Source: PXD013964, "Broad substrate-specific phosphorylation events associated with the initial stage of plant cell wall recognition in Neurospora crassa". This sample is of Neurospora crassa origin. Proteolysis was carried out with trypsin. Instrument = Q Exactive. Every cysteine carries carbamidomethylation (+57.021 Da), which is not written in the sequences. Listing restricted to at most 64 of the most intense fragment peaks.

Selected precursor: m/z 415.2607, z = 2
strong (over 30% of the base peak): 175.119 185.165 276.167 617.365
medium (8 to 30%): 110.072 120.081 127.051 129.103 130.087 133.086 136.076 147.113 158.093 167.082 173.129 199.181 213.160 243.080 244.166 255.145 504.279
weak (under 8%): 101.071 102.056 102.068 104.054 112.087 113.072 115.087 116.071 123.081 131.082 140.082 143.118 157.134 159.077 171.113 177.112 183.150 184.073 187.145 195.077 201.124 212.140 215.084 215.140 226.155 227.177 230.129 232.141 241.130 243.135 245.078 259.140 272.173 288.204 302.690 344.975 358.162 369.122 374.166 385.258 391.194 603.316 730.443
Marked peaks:
ion	m/z
Imm-R-NH3	112.087
y1-NH3	158.093
y1	175.119
a2	185.165
int II-CO	199.181
b2	213.160
int II	227.177
y2-NH3	259.140
y2	276.167
y3-NH3	374.166
y3	391.194
y4	504.279
y5	617.365
y6	730.443
Call: VIIIDTR (confidence 0.99)
Modified residues: none
Formula: C37H68N10O11
Calculated monoisotopic mass: 828.5069 Da
Error: -0.1 ppm
Share of listed intensity explained: 54%
From protein: Rhodanese domain-containing protein (NCU05279, Q7S8K6)
Position in protein: 123-129
Protein's organism: Neurospora crassa
Observed mass: 828.507 Da
Order taken from the database: none